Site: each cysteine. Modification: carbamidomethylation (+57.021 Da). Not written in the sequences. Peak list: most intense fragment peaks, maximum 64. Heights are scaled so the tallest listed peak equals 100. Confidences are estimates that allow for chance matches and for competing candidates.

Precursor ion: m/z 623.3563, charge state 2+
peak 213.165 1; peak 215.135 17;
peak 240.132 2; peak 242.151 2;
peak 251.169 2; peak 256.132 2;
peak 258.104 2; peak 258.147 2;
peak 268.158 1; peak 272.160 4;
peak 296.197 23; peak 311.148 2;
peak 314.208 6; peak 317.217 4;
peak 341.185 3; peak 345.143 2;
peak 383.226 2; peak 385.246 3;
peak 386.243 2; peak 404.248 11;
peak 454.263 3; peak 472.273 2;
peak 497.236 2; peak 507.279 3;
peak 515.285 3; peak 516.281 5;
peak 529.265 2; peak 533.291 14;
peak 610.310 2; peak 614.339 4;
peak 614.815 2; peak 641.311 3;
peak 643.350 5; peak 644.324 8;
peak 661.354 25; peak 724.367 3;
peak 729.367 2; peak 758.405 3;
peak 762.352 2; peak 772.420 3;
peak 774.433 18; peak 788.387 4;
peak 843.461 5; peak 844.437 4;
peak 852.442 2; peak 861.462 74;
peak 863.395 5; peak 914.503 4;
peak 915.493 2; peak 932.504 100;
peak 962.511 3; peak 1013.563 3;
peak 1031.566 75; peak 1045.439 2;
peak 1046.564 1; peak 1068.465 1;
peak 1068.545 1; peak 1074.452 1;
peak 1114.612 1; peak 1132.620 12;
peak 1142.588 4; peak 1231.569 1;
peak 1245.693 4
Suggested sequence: LTVASLQESGLK
Confidence in the match: 0.99
Modified residues: none
Molecular formula: C54H96N14O19
Calculated monoisotopic mass: 1244.6976 Da
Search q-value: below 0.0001
Neutral mass: 1244.698 Da
Order not shown by the fragments: G10-K12
Fragment assignments:
932.504 → y9
1031.566 → y10
861.462 → y8
661.354 → y6
296.197 → b3-H2O
774.433 → y7
215.135 → b2
533.291 → y5
1132.620 → y11
404.248 → y4
644.324 → y6-NH3
314.208 → b3
516.281 → y10++
843.461 → y8-H2O
643.350 → y6-H2O
317.217 → y3
1245.693 → precursor
614.339 → precursor-H2O++
914.503 → y9-H2O
844.437 → y8-NH3
272.160 → int(TVA)
454.263 → b5-H2O
385.246 → b4
515.285 → y5-H2O
1013.563 → y10-H2O
507.279 → y10-H2O++
472.273 → b5
386.243 → y4-H2O
242.151 → int(LQ)
915.493 → y9-NH3
1114.612 → y11-H2O

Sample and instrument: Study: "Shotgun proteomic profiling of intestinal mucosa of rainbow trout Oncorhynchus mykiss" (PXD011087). Origin (species): Oncorhynchus mykiss. Conditions of this sample: material: posterior intestinal mucosa; treatment: mock exposure (sterile tryptic soya broth); time: 3 days post exposure; extract: FASP tryptic digest. The enzyme used for digestion was trypsin. Instrument | TripleTOF 5600.